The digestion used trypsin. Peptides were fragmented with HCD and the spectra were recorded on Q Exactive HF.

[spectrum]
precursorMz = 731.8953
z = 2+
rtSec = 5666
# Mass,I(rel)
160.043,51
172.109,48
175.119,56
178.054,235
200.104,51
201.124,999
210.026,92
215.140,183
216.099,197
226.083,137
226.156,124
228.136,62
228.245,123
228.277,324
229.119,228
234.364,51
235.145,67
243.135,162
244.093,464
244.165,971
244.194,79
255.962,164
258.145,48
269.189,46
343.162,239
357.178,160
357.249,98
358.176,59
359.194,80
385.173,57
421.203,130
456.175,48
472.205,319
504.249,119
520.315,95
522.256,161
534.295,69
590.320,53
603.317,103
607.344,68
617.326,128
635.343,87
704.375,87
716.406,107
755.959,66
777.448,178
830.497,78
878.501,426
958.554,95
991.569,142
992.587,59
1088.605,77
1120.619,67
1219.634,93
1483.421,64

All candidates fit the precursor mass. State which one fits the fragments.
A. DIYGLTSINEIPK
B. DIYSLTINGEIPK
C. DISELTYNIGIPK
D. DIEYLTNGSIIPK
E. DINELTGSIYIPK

Answer: E

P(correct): 98%
Interpreted peaks: 201.12 [a_2], 215.14 [internal-LT], 216.10 [internal-NE-CO], 226.08 [internal-NE-H2O], 226.16 [y_2-H2O], 228.14 [internal-IN], 229.12 [b_2], 243.14 [internal-EL], 244.09 [internal-NE], 244.17 [y_2], 258.15 [internal-GSI], 343.16 [b_3], 357.18 [internal-INE], 357.25 [y_3], 359.19 [internal-LTGS], 472.21 [b_4], 520.32 [y_4], 777.45 [y_7], 878.50 [y_8], 991.57 [y_9], 1120.62 [y_10], 1219.63 [b_11]